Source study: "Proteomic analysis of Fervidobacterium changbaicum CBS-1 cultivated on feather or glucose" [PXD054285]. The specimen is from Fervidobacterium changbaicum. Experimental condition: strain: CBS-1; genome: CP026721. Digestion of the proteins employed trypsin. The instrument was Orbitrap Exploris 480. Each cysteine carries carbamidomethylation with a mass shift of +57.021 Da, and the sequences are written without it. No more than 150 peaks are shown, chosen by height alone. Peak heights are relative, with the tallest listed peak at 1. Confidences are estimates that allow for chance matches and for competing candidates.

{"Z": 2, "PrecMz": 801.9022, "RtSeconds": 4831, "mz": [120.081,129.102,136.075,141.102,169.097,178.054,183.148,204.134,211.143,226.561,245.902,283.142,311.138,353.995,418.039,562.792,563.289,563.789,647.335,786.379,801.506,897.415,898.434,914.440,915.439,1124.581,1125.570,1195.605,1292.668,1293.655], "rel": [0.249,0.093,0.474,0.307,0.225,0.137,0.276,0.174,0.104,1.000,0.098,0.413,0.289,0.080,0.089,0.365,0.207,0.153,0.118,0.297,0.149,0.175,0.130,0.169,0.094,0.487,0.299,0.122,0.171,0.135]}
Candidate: YFPAPLQGFTYNGK
How sure: probable
Mods: none
Molecular formula: C78H107N17O20
Calculated monoisotopic mass: 1601.7878 Da
Error: +1.3 ppm
Source protein: Maltose ABC transporter substrate-binding protein (CBS1_02385, A0ABX5QQG3)
Position in protein: 105-118
Protein's organism: Fervidobacterium changbaicum
Observed mass: 1601.790 Da
Order not fixed by the main ion series: Y1-F2, P5-L6, G8-N12, G13-K14
Explained peaks:
1124.581 → y10
136.075 → immonium Y
283.142 → a2
562.792 → y10^2
141.102 → internal-PA-CO
786.379 → y7
311.138 → b2
183.148 → internal-PL-CO
120.081 → immonium F
169.097 → internal-PA
563.289 → y10^2 M+1
897.415 → y8-NH3
204.134 → y2
1292.668 → y12
914.440 → y8
563.789 → y10^2 M+2
1195.605 → y11
211.143 → internal-PL
915.439 → y8 M+1
129.102 → y1-H2O